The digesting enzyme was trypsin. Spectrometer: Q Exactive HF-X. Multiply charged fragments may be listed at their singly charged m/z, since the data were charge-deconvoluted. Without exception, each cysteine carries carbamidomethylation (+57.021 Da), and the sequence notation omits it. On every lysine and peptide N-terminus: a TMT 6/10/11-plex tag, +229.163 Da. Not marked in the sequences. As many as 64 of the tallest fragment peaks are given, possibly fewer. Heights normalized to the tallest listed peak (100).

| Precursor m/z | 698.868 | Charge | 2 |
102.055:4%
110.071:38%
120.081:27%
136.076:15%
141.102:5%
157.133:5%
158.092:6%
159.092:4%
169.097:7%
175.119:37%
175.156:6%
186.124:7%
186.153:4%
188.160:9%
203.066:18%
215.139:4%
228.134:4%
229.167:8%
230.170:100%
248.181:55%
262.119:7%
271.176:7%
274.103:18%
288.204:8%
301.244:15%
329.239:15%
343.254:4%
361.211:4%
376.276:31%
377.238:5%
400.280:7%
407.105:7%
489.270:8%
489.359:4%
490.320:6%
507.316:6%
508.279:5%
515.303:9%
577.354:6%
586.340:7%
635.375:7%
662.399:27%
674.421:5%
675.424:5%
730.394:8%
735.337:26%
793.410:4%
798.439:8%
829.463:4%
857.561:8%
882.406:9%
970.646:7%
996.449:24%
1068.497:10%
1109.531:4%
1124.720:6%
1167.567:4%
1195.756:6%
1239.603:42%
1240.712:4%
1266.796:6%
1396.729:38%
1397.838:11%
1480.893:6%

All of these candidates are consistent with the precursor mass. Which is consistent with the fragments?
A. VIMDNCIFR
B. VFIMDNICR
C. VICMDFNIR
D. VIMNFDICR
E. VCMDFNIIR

VCMDFNIIR, labeled E. Ion matches (b and y): 3 for A, 3 for B, 5 for C, 3 for D and 10 for E.

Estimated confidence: secure
Fragment matches: y1 +R (175.119); y2 +I (288.204); y5 +FNI (662.399); y8 +CMD (1068.497); b1 +V (329.239); b2 +C (489.270); b4 +MD (735.337); b5 +F (882.406); b6 +N (996.449); b7 +I (1109.531); y1-NH3 (158.092); y2-NH3 (271.176); a1 (301.244); precursor (1396.729); CMD internal (407.105); imm. F (120.081); intact tag (230.170)